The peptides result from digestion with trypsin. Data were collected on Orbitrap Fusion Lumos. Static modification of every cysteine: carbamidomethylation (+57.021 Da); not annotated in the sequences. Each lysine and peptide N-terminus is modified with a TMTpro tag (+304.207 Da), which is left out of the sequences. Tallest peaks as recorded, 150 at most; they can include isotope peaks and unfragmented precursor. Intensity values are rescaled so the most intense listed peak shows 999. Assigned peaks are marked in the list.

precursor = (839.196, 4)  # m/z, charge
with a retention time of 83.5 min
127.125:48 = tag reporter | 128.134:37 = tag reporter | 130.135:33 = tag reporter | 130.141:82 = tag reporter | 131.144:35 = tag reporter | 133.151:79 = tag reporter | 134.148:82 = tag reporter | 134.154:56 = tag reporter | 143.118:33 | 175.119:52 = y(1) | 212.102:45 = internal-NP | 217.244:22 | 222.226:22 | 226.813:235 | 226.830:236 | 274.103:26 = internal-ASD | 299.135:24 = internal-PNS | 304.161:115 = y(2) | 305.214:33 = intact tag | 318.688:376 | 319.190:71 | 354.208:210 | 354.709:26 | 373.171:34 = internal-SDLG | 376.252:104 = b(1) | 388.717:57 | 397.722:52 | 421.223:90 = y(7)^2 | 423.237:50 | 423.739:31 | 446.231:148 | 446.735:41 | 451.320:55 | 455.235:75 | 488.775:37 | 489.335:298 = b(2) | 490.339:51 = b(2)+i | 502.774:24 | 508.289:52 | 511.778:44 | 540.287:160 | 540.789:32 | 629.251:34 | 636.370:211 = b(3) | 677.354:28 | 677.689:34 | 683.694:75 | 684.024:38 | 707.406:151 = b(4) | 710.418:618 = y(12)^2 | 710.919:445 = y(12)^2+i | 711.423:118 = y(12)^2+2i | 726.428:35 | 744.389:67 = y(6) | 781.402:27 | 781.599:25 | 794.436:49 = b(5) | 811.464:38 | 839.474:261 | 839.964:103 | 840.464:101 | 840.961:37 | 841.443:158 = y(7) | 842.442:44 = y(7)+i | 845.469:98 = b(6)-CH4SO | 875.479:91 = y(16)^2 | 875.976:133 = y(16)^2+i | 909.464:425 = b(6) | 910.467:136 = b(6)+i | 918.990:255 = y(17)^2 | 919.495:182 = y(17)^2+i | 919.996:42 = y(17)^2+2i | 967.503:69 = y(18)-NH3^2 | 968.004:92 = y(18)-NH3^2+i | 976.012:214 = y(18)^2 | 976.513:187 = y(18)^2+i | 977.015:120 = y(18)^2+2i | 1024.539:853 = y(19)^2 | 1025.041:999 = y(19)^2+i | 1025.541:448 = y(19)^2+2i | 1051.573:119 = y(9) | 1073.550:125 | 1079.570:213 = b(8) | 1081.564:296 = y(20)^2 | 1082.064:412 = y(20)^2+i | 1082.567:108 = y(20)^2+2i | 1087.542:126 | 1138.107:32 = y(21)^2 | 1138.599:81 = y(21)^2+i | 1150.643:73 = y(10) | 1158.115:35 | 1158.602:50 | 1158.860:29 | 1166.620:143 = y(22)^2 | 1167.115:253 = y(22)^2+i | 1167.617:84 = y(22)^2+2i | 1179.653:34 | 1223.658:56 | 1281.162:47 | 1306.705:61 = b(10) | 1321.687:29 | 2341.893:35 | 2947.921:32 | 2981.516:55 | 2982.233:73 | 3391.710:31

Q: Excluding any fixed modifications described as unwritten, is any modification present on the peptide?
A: Yes, namely oxidation on M3.

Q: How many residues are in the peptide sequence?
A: The peptide is 29 residues long.

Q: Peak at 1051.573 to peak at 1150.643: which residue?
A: A difference of 99.070 is observed; it matches valine (V), residue mass 99.068.

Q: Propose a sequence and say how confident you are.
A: AIM(ox)ASDLGLNPNSAGSDIRVPLPPLTEER
Confidence: 99%

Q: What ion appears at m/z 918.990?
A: The peak at m/z 918.990 is assigned to y(17)^2, which represents the last 17 residues (SAGSDIRVPLPPLTEER), charge 2+.

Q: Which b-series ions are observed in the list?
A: b1, b2, b3, b4, b5, b6, b8 and b10.